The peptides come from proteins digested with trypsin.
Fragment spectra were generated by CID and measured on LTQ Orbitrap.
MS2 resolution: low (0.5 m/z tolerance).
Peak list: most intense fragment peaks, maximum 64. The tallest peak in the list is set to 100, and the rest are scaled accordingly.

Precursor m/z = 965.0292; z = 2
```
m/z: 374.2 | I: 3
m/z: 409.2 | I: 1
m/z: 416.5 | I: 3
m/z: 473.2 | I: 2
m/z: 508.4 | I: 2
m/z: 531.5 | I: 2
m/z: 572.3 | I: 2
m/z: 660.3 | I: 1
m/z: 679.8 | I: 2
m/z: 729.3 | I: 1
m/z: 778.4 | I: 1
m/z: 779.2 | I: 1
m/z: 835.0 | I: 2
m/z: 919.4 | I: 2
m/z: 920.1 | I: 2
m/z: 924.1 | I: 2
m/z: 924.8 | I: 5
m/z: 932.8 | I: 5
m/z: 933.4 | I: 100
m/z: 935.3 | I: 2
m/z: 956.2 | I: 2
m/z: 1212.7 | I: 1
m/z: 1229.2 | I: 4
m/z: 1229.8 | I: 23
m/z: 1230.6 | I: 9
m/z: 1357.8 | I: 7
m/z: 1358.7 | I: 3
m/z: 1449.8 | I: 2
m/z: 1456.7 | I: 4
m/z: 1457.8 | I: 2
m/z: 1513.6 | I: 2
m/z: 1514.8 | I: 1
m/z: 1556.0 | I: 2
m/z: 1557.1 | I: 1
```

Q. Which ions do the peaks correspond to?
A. 416.5 y3, 660.3 y5, 1229.8 y10, 1357.8 y11, 1456.7 y12, 835.0 y14++, 374.2 b3, 1513.6 b13, 1230.6 y10 iso1, 1358.7 y11 iso1, 1457.8 y12 iso1, 1514.8 b13 iso1

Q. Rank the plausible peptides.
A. M(ox)IIVVKPNTKEEDIQR (confidence 0.99)

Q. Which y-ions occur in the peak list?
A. y3, y5, y10, y11, y12 and y14.